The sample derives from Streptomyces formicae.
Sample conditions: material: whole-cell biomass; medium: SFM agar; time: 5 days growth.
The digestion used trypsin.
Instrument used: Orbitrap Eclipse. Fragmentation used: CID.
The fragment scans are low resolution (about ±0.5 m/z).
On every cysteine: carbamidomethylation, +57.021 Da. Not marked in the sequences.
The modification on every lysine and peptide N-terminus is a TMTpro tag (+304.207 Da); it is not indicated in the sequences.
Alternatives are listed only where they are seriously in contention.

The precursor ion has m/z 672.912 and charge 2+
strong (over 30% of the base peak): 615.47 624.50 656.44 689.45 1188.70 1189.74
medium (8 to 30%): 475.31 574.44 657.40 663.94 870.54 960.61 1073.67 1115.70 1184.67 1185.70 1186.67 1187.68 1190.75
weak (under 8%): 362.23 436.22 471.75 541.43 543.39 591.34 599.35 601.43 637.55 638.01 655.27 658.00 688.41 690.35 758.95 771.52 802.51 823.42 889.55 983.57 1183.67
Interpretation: GLVDLSAIRP
Reliability: 0.99
Monoisotopic mass: 1343.8097 Da
Matched intensity: 52%
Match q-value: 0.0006
Taxon: Streptomyces formicae
Observed mass: 1343.809 Da
Cleavage: one end was not made by the enzyme
Order not fixed by the main ion series: none
Explained peaks: 543.39 y5; 656.44 y6; 771.52 y7; 870.54 y8; 983.57 y9; 362.23 b1; 475.31 b2; 574.44 b3; 689.45 b4; 802.51 b5; 889.55 b6; 960.61 b7; 1073.67 b8; 615.47 b9^2; 663.94 precursor-18^2; 657.40 y6 13C; 690.35 b4 13C